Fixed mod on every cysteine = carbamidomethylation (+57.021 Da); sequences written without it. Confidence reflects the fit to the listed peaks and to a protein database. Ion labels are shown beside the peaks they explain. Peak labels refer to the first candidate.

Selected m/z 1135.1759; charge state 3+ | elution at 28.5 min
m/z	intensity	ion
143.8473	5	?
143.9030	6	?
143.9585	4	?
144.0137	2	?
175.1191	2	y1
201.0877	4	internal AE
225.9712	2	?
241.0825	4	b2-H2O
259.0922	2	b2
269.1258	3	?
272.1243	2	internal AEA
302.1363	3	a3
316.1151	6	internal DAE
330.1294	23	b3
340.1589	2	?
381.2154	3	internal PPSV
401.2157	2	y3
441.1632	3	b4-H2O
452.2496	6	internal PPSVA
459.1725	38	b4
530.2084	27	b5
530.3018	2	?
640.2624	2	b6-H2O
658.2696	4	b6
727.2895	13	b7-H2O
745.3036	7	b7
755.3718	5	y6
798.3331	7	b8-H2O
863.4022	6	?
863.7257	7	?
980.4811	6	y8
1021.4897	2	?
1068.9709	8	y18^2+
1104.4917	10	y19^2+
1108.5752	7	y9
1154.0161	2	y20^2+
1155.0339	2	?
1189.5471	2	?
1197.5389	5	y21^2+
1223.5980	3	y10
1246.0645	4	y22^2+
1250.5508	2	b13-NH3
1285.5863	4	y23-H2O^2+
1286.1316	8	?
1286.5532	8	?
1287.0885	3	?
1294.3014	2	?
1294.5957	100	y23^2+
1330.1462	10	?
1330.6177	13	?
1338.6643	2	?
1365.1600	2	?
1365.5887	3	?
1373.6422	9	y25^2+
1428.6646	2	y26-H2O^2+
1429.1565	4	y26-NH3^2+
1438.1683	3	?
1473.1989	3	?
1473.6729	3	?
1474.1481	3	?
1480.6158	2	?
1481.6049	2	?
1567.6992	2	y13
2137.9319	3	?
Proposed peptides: {"[+42.0106]-TDAEAQSAPPSVAPVEEDNDDDKPQPEQPER": "secure"}
Mods: acetylation on the N-terminus | Share of listed intensity explained: 74% | Bond coverage: 19 of 30 | Order taken from the database: T1-D2, P14-D18, N19-D21, P24-Q25, P26-Q28, P29-E30

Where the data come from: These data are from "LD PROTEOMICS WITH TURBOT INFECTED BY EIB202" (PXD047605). The sample material stems from Scophthalmus maximus. Recorded for this sample: material: liver lipid droplets; time: 48 hours post-injection; treatment: PBS injection (control). Enzymatic digestion was performed using trypsin. The mass spectrometer used was Q Exactive HF, with HCD as the fragmentation method.